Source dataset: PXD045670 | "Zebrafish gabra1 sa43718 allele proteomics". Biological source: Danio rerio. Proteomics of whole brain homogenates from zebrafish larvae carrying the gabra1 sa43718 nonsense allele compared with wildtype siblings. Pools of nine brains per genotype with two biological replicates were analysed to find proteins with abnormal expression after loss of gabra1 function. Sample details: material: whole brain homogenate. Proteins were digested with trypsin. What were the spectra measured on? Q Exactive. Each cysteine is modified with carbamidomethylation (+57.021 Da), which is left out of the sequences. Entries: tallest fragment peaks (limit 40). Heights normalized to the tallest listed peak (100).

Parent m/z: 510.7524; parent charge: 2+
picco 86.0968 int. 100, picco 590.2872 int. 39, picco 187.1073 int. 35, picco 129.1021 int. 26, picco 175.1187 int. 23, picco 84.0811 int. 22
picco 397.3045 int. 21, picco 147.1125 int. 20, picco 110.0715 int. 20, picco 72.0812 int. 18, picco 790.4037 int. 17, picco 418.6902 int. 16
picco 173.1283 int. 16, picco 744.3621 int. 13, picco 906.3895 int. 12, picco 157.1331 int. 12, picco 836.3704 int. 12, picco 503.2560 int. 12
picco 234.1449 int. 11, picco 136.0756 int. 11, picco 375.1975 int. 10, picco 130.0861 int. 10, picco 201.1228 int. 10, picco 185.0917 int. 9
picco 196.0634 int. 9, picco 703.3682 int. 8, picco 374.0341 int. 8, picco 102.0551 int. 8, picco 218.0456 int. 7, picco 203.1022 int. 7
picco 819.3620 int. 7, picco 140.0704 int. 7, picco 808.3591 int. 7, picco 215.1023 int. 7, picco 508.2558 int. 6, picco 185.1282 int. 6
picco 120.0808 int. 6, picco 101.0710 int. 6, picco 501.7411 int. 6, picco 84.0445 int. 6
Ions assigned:
175.1187  y1 +R
375.1975  y3 +AE
503.2560  y4 +Q
590.2872  y5 +S
703.3682  y6 +L
790.4037  y7 +S
102.0551  a1
203.1022  a2
501.7411  precursor-18^2
84.0445  imm(E-18)
86.0968  imm(L/I)
101.0710  imm(Q)
Likeliest peptide: ETSLSQAER, 0.99
Modified residues: none
Elemental formula: C40H69N13O18
Theoretical neutral mass: 1019.4884 Da
Explained intensity: 40%
Bonds covered: 6 of 8
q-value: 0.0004
Protein match: Nuclear cap-binding protein subunit 3 (ncbp3, Q803E1)
Taxon: Danio rerio